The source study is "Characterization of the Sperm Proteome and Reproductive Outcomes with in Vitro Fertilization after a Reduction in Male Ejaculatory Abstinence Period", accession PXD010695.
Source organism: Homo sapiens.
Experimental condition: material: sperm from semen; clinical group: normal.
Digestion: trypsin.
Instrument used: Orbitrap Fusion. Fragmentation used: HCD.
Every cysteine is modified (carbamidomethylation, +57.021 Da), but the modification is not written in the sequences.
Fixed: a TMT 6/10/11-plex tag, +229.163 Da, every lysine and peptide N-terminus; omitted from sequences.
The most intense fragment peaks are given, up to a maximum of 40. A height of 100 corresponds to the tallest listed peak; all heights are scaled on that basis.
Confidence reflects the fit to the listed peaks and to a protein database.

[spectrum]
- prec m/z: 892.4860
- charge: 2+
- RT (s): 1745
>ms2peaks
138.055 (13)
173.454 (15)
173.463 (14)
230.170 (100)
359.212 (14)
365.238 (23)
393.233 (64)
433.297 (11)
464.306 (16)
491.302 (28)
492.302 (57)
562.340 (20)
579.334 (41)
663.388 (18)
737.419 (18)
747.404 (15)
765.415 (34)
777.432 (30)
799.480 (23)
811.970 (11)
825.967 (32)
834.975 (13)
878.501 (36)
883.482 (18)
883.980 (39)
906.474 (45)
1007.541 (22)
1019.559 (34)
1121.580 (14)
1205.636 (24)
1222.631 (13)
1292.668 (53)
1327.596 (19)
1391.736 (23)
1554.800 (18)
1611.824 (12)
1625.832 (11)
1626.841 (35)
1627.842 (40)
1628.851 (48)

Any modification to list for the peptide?
Negative.

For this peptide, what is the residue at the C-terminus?
Aspartate, written D.

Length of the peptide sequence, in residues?
11 residues long.

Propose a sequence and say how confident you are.
YVSWIENTAKD
Confidence in the match: 99%

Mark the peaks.
  230.170 tag ion
  365.238 a1
  393.233 b1
  464.306 a2
  491.302 y2
  492.302 b2
  562.340 y3
  579.334 b3
  663.388 y4
  737.419 a4
  747.404 b4-18
  765.415 b4
  777.432 y5
  825.967 b10^2
  878.501 b5
  883.482 precursor-18^2
  883.980 precursor-17^2
  906.474 y6
  1007.541 b6
  1019.559 y7
  1121.580 b7
  1205.636 y8
  1222.631 b8
  1292.668 y9
  1391.736 y10

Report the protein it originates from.
Probable inactive serine protease 37 (PRSS37, A4D1T9), residues 224 to 234.